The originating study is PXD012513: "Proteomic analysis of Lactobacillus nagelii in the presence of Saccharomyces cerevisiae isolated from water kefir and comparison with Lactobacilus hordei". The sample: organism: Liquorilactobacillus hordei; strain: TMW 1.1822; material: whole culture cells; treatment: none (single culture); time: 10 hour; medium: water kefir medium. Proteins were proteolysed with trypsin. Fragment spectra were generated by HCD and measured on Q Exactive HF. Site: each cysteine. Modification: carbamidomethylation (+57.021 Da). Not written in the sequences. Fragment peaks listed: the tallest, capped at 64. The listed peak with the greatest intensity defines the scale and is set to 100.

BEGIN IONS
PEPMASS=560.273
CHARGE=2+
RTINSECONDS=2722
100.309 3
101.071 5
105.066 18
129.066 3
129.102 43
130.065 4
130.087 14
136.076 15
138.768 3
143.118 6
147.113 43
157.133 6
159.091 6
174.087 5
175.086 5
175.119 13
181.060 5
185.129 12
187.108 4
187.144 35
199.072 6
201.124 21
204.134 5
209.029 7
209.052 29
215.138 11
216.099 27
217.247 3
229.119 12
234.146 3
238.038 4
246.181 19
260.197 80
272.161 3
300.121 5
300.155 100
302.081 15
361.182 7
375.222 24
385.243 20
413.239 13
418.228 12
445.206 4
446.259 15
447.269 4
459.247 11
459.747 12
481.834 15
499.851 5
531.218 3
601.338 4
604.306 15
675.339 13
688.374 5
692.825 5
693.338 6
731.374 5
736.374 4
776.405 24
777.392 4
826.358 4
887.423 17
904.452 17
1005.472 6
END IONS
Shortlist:
1. SQQTAWGDVK (0.99)
Explained intensity: 30% | Protein: Flagellar hook-associated protein 2 (BSQ49_10765, A0A3S6QR77) | Precursor neutral mass: 1118.531 Da
Peak identities:
m/z 129.102: y1-H2O+
m/z 147.113: y1+
m/z 216.099: b2+
m/z 776.405: y7+
m/z 246.181: y2+
m/z 904.452: y8+
m/z 887.423: y8-NH3+
m/z 604.306: y5+
m/z 130.087: y1-NH3+
m/z 675.339: y6+
m/z 418.228: y4+
m/z 159.091: W immonium
m/z 199.072: b2-NH3+
m/z 101.071: Q immonium
m/z 445.206: b4+